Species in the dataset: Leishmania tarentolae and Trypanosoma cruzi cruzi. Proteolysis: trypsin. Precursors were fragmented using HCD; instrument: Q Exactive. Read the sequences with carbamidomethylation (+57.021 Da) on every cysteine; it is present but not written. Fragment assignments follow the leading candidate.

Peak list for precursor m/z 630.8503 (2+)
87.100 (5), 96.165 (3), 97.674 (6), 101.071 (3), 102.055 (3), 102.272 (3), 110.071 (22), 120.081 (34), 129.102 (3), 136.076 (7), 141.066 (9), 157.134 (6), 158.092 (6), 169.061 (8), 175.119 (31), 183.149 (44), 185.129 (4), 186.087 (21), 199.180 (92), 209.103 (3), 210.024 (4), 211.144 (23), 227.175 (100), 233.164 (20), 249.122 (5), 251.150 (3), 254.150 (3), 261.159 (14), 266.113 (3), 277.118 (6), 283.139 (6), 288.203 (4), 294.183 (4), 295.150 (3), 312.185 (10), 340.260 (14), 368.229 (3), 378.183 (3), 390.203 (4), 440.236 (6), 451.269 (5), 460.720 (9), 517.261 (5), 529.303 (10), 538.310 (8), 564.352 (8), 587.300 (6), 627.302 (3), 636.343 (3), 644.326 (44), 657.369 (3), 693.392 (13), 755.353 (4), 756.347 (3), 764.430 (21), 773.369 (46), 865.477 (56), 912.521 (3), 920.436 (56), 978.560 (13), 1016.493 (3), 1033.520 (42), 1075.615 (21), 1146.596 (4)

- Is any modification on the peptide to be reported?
  The answer is no.

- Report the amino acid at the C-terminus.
  Arginine (R).

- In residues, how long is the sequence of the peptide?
  Its length is 11 residues.

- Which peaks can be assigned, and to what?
  - E immonium, 102.06
- Y immonium, 136.08
- a_2, 158.09
- b_2-NH3, 169.06
- y_1, 175.12
- b_2, 186.09
- b_3-NH3, 266.11
- b_3, 283.14
- y_2, 288.20
- y_3, 451.27
- y_9-H2O 2+, 529.30
- y_9 2+, 538.31
- y_4, 564.35
- y_5, 693.39
- y_6, 764.43
- y_7, 865.48
- y_8, 978.56
- y_9, 1075.62

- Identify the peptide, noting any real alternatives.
  ANPLTAELYLR
Conf.: high, 99%
Likely also present: LLLFEGFQHR [z=2] - b_2 227.18, b_3 340.26, y_3 440.24, y_5 644.33, y_6 773.37, y_7 920.44, y_8 1033.52